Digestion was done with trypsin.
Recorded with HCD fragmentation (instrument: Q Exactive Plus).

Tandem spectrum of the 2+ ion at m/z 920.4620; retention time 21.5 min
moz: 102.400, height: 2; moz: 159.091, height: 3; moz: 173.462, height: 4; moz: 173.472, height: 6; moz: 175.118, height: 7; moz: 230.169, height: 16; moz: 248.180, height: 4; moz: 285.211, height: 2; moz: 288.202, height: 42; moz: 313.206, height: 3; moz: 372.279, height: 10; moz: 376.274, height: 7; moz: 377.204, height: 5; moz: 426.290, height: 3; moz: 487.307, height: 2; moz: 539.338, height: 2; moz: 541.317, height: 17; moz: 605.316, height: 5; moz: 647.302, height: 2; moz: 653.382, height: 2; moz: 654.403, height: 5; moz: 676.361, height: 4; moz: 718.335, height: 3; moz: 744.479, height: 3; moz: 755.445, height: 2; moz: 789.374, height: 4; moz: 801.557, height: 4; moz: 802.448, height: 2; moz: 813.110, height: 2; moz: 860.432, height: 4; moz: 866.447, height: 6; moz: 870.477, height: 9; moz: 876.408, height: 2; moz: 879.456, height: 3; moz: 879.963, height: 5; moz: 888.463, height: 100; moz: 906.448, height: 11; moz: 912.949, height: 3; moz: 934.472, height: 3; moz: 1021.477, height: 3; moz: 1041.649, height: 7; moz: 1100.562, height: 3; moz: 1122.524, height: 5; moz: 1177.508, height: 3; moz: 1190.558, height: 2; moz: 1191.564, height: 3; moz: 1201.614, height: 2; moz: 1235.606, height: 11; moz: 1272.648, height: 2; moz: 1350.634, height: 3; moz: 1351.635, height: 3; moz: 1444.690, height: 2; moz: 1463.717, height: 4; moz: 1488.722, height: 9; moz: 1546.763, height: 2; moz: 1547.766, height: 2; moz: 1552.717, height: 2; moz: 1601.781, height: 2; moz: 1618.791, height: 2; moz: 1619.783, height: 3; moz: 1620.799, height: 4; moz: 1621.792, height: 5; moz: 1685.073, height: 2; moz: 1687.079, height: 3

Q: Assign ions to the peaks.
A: 175.118 (y1) | 230.169 (intact tag) | 288.202 (y2) | 377.204 (b1) | 426.290 (b2-CH4SO) | 541.317 (b3-CH4SO) | 605.316 (b3) | 654.403 (b4-CH4SO) | 676.361 (y6) | 755.445 (b5-CH4SO) | 870.477 (b6-CH4SO) | 888.463 (parent-CH4SO++) | 906.448 (y8) | 934.472 (b6) | 1021.477 (y9) | 1100.562 (b8-CH4SO) | 1122.524 (y10) | 1201.614 (b9-CH4SO) | 1235.606 (y11) | 1272.648 (b10-CH4SO) | 1350.634 (y12) | 1351.635 (y12 iso1) | 1463.717 (y13) | 1488.722 (b12-CH4SO) | 1552.717 (b12)

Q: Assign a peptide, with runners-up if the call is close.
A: [+229.1629]-M[+15.9949]IDITDTETATDLR (99%)

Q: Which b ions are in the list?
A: b1, b3, b6 and b12.

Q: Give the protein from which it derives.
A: mitogen-activated protein kinase (CTHT_0016570, G0S2A7, Chaetomium thermophilum), residues 560 to 573.

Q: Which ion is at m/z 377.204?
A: The peak at m/z 377.204 is assigned to b1, which represents the first residue (M), charge 1+.